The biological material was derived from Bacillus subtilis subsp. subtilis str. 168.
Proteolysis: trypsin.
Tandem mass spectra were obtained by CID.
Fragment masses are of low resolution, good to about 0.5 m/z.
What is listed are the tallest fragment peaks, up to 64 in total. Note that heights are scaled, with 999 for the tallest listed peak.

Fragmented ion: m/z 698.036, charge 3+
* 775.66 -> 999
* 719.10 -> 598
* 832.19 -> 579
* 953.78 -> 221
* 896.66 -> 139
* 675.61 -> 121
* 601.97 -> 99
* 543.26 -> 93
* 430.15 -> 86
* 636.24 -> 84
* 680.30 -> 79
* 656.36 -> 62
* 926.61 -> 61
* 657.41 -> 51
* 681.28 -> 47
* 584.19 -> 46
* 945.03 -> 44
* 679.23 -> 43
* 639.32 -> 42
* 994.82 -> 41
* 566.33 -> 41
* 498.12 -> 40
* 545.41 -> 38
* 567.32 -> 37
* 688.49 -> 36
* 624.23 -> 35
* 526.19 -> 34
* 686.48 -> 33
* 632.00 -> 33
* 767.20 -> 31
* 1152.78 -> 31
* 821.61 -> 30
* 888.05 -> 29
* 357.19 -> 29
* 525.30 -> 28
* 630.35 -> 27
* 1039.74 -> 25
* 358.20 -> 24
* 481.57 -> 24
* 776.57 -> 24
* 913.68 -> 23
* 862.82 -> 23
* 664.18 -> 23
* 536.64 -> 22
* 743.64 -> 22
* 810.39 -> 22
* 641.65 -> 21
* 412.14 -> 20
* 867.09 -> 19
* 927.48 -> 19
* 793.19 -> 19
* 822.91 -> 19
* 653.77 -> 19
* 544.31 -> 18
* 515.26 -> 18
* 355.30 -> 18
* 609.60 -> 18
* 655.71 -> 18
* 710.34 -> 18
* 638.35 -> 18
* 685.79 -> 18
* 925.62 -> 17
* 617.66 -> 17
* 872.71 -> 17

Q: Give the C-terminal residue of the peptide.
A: It is lysine (K).

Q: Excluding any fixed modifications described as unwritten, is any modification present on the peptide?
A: None.

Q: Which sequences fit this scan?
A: DANEIISFIQNSTKSTPVK (prob. 99%)

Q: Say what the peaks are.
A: 481.57 y9(2+), 545.41 y10(2+) +Q, 601.97 y11(2+) +I, 675.61 y12(2+) +F, 719.10 y13(2+) +S, 775.66 y14(2+) +I, 832.19 y15(2+) +I, 896.66 y16(2+) +E, 953.78 y17(2+) +N, 636.24 y17(3+), 430.15 b4, 543.26 b5 +I, 656.36 b6 +I, 566.33 b10(2+), 525.30 b5-H2O, 526.19 b5-NH3, 639.32 b6-NH3, 544.31 b5 13C

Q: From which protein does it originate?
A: 2,3,4,5-tetrahydropyridine-2,6-dicarboxylate N-acetyltransferase (dapH, O34981), residues 5 to 23.

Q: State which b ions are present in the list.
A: b4, b5, b6 and b10.

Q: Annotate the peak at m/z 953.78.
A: The ion y17(2+) accounts for m/z 953.78: the last 17 residues (NEIISFIQNSTKSTPVK), charge 2+.